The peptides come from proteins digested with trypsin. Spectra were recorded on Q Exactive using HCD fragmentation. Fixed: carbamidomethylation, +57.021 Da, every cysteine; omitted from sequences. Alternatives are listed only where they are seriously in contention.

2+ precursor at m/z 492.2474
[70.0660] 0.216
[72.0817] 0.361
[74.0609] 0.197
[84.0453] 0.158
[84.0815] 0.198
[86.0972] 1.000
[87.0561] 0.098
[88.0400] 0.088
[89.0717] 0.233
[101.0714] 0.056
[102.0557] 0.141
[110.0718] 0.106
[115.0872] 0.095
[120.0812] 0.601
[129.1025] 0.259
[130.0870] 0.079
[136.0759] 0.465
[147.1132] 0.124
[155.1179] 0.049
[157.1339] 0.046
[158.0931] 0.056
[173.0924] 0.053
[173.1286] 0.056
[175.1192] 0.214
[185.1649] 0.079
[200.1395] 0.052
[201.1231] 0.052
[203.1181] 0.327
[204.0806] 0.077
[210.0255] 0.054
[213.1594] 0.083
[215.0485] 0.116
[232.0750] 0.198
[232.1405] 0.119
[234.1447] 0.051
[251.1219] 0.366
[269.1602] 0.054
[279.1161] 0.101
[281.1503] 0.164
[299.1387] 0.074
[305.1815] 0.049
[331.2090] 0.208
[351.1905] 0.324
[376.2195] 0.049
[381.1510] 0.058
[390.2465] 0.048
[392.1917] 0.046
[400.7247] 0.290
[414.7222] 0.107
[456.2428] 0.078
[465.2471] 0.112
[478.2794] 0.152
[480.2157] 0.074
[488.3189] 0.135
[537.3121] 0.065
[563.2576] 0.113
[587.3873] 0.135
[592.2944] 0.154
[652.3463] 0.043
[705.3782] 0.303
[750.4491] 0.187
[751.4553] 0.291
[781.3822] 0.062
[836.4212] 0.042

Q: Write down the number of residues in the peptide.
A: The peptide has 9 residues.

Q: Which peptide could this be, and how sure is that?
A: FMITDATGK - confident, 99%

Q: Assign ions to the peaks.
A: y1 147.1132 | y3 305.1815 | y4 376.2195 | y6 592.2944 | y7 705.3782 | y8 836.4212 | b2 279.1161 | y1-H2O 129.1025 | y1-NH3 130.0870 | a2 251.1219 | immonium T 74.0609 | immonium K-NH3 84.0815 | immonium L/I 86.0972 | immonium D 88.0400 | immonium F 120.0812

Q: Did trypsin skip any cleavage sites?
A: No, none.

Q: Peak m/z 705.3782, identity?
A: The ion at m/z 705.3782 is y7, corresponding to the last 7 residues (ITDATGK), charge 1+.

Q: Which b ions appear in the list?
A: b2.